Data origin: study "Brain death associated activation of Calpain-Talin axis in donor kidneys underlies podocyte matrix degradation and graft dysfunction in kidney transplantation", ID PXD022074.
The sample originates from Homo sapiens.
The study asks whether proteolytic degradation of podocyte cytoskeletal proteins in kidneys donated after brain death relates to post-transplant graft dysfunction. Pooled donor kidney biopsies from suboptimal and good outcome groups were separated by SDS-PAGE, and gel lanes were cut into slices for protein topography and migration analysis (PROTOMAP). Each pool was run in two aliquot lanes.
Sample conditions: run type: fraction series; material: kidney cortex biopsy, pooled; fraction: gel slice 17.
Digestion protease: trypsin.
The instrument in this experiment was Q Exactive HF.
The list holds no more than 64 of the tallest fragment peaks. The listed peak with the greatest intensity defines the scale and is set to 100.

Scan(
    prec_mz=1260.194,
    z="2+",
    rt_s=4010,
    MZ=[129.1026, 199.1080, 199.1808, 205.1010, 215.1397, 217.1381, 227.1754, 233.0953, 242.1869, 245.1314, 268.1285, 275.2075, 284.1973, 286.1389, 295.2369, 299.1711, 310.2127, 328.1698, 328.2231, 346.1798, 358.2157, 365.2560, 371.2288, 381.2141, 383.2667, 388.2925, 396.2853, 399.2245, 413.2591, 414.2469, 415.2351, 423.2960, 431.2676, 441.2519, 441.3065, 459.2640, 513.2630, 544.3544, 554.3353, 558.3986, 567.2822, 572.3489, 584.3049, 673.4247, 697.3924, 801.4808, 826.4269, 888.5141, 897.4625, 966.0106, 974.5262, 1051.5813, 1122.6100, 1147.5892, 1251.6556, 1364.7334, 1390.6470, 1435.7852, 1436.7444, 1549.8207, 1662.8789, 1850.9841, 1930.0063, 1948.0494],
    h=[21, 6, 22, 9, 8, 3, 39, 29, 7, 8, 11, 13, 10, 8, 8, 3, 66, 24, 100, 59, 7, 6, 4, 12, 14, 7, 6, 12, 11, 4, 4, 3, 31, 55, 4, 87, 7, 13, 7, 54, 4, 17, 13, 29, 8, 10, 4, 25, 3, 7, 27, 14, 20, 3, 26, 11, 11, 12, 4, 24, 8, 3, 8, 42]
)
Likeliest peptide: IITMLPTSINAIEAYSGAN(+0.98)GILKK
ID confidence: almost certain, 99%
Modified residues: deamidation on N19
Matched intensity: 89%
Fragment matches: y_2 +KK 275.2075 | y_3 +L 388.2925 | y_5 +GI 558.3986 | y_6 +N(+0.98) 673.4247 | y_8 +GA 801.4808 | y_9 +S 888.5141 | y_10 +Y 1051.5813 | y_11 +A 1122.6100 | y_12 +E 1251.6556 | y_13 +I 1364.7334 | y_14 +A 1435.7852 | y_15 +N 1549.8207 | y_18 +TSI 1850.9841 | y_19 +P 1948.0494 | y_19^2 974.5262 | b_2 +II 227.1754 | b_3 +T 328.2231 | b_4 +M 459.2640 | b_5 +L 572.3489 | y_1-H2O 129.1026 | y_19-H2O 1930.0063 | y_19-NH3^2 966.0106 | b_3-H2O 310.2127 | b_4-H2O 441.2519 | b_5-H2O 554.3353 | a_2 199.1808 | a_4 431.2676 | a_5 544.3544 | internal PT 199.1080 | internal TM-CO 205.1010 | internal IT 215.1397 | internal ML-CO 217.1381 | internal TM 233.0953 | internal LK 242.1869 | internal ML 245.1314 | internal PTS-H2O 268.1285 | internal GIL 284.1973 | internal PTS 286.1389 | internal INA 299.1711 | internal ITM-H2O 328.1698 | internal ITM 346.1798 | internal LPTS 399.2245 | internal PTSIN 513.2630 | internal PTSINA 584.3049